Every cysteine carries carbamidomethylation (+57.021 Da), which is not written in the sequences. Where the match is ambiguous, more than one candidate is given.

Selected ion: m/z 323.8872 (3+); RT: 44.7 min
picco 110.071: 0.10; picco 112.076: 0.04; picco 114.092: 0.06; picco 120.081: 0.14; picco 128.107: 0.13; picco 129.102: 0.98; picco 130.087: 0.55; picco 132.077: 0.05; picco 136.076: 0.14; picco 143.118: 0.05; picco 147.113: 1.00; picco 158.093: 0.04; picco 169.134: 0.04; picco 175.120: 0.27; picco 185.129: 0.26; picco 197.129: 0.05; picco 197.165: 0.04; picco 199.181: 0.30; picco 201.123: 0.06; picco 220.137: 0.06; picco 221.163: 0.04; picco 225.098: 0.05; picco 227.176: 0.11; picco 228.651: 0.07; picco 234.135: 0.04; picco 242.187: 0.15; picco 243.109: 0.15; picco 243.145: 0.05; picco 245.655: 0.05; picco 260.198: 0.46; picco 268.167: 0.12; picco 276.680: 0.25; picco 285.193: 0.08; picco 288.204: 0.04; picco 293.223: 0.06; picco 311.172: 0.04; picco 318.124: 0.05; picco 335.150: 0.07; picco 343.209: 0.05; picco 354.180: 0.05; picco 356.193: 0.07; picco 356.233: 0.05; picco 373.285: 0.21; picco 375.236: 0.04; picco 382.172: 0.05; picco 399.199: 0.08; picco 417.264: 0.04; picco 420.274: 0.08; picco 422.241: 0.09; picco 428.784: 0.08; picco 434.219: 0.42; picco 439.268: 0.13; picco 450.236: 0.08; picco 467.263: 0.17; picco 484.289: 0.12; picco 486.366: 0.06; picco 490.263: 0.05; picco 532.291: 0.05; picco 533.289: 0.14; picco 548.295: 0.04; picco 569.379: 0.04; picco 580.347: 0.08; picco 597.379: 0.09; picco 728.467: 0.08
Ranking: {"LKNQLIIK": "secure, 99%"}
PTMs: none
Elemental formula: C45H84N12O11
Monoisotopic mass: 968.6383 Da
Error: +1.6 ppm
Observed mass: 968.640 Da
Stretches of unproven order: none
Fragment ions: 147.113 is y1, 260.198 is y2, 373.285 is y3, 486.366 is y4, 728.467 is y6, 428.784 is y7++, 242.187 is b2, 356.233 is b3, 484.289 is b4, 597.379 is b5, 129.102 is y1-H2O, 130.087 is y1-NH3, 420.274 is y7-NH3++, 467.263 is b4-NH3, 234.135 is b4-NH3++, 580.347 is b5-NH3, 569.379 is a5, 356.193 is int(NQL)

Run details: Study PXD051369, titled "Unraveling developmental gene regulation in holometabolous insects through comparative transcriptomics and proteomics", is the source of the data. Sampled organism(s): Bombyx mori. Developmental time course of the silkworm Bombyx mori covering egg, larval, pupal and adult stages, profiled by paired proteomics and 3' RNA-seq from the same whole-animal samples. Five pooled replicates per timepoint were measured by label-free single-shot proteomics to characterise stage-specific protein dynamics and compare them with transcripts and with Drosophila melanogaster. The sample: material: whole animal; time: pupa, day 3 post-pupation; stage: pupa. Protease: trypsin. Peptides were fragmented with HCD and the spectra were recorded on Orbitrap Exploris 480.